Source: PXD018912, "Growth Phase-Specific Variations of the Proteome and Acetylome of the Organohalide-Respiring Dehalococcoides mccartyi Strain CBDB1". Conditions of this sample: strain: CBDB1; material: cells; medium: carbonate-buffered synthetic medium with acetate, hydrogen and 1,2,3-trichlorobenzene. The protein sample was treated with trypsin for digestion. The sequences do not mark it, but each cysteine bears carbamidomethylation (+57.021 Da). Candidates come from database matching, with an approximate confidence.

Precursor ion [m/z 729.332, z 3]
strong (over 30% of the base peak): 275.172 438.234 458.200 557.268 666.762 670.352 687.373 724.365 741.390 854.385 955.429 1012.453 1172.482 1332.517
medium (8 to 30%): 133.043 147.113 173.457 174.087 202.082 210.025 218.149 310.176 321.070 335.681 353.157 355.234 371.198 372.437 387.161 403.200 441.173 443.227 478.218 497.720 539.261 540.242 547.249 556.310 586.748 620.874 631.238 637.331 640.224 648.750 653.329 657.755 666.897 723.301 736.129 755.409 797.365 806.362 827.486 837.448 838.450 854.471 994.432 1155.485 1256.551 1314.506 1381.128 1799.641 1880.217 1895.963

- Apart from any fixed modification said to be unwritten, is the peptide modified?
  No modifications to list.

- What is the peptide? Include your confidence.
  NSGQAVIAICCGTGCQAYGAK
Match probability: 99%
Also possible: -

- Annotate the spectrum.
  147.11: y1
218.15: y2
275.17: y3
438.23: y4
637.33: y6
797.37: y7
854.39: y8
955.43: y9
478.22: y9 2+
1012.45: y10
1172.48: y11
586.75: y11 2+
1332.52: y12
666.76: y12 2+
723.30: y13 2+
202.08: b2
387.16: b4
458.20: b5
557.27: b6
670.35: b7
741.39: b8
854.47: b9
994.43: y10-H2O
497.72: y10-H2O 2+
1314.51: y12-H2O
657.76: y12-H2O 2+
806.36: y15-H2O 2+
441.17: b5-NH3
539.26: b6-H2O
540.24: b6-NH3
653.33: b7-NH3
724.37: b8-NH3
837.45: b9-NH3
174.09: a2
321.07: CC internal
355.23: AVIA internal
133.04: C(cam) immonium
838.45: b9-NH3 13C

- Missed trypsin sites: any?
  No site was missed.

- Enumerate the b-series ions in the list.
  b2, b4, b5, b6, b7, b8 and b9.

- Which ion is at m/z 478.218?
  m/z 478.218 is identified as y9 2+, representing the last 9 residues (TGCQAYGAK), charge 2+.